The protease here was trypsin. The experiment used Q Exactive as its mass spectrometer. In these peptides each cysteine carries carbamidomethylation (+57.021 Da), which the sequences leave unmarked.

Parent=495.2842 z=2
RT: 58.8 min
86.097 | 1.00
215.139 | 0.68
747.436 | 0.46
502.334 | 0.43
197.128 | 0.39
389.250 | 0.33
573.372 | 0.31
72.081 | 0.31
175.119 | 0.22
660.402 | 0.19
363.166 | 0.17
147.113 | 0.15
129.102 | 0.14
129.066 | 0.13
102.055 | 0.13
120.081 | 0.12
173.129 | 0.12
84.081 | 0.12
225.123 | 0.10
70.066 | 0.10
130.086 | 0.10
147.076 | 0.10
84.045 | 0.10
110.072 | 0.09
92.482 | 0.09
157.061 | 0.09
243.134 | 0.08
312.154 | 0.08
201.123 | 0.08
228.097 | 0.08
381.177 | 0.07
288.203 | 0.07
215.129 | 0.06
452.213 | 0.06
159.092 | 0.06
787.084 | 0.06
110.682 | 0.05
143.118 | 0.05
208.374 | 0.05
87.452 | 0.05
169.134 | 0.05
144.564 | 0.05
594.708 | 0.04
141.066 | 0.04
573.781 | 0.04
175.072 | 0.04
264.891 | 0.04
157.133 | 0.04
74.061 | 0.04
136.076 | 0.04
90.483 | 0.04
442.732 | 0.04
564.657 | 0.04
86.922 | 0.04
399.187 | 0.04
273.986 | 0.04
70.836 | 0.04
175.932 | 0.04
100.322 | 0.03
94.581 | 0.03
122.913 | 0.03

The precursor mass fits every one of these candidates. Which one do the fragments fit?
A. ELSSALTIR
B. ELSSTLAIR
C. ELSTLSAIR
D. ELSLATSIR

(A)

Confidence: 99%
Fragment assignments: 74.061 immonium T | 84.045 immonium E-H2O | 86.097 immonium L/I | 102.055 a1 | 147.076 int(SS-CO) | 157.061 int(SS-H2O) | 173.129 int(LS-CO) | 175.072 int(SS) | 175.119 y1 | 201.123 int(LS) | 215.139 a2 | 225.123 b2-H2O | 243.134 b2 | 288.203 y2 | 312.154 b3-H2O | 389.250 y3 | 399.187 b4-H2O | 502.334 y4 | 573.372 y5 | 660.402 y6 | 747.436 y7